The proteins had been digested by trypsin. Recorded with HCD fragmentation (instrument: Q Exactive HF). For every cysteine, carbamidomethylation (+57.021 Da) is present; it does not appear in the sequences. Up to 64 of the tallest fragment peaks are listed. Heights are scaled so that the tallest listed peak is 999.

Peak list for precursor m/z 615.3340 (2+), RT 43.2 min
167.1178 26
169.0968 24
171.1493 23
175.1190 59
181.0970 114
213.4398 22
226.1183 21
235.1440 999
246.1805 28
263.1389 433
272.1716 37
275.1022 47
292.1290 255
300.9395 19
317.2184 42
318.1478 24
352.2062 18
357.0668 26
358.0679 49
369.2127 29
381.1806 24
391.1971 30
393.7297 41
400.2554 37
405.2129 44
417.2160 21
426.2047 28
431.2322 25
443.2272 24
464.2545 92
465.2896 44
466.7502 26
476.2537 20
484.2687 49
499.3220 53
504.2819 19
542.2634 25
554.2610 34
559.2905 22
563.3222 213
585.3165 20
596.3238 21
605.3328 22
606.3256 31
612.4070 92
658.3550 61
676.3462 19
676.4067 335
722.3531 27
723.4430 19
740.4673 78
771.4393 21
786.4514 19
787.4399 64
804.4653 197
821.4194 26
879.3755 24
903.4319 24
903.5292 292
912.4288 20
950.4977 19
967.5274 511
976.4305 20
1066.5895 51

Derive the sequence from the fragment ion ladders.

Precursor: m/z 615.3340; charge: 2+; neutral mass: 1228.653 Da.

y ladder, starting at 19.018 for water plus a proton, read from the C-terminus:
y2 246.1805: +227.1627 = a gap, perhaps K + V
y3 317.2184: +71.0379 = A
y4 464.2545: +147.0361 = M(+15.99)
y5 563.3222: +99.0677 = V
y6 676.4067: +113.0845 = L/I
y7 804.4653: +128.0586 = Q
y8 967.5274: +163.0621 = Y
y9 1066.5895: +99.0621 = V
Step from the last y ion to MH+: 163.07 = Y

For the b series, read from the N-terminus and start from a proton (1.007):
b2 263.1389: +262.1316 = a gap, perhaps V + Y
b3 426.2047: +163.0658 = Y
b4 554.2610: +128.0563 = Q

These singly charged ions give only part of the sequence: YVYQLVM[+15.9949]A[gap 227.1627]. Each L may be isoleucine.

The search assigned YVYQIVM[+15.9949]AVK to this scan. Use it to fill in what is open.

- VK: calculated 227.163, observed 227.1627
Calculated mass 1228.653 Da; observed 1228.653 Da.

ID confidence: secure, 99%
Peak annotations: 246.1805 [y2 +VK]; 317.2184 [y3 +A]; 464.2545 [y4 +M[+15.9949]]; 563.3222 [y5 +V]; 676.4067 [y6 +I]; 804.4653 [y7 +Q]; 967.5274 [y8 +Y]; 484.2687 [y8 2+]; 1066.5895 [y9 +V]; 263.1389 [b2 +YV]; 426.2047 [b3 +Y]; 554.2610 [b4 +Q]; 400.2554 [y4-CH4SO]; 499.3220 [y5-CH4SO]; 612.4070 [y6-CH4SO]; 740.4673 [y7-CH4SO]; 787.4399 [y7-NH3]; 903.5292 [y8-CH4SO]; 950.4977 [y8-NH3]; 235.1440 [a2]; 606.3256 [precursor-H2O 2+]; 292.1290 [internal YQ]; 318.1478 [internal VM[+15.9949]A]; 391.1971 [internal VYQ]; 405.2129 [internal YQI]; 417.2160 [internal VM[+15.9949]AV]; 431.2322 [internal IVM[+15.9949]A]; 504.2819 [internal VYQI]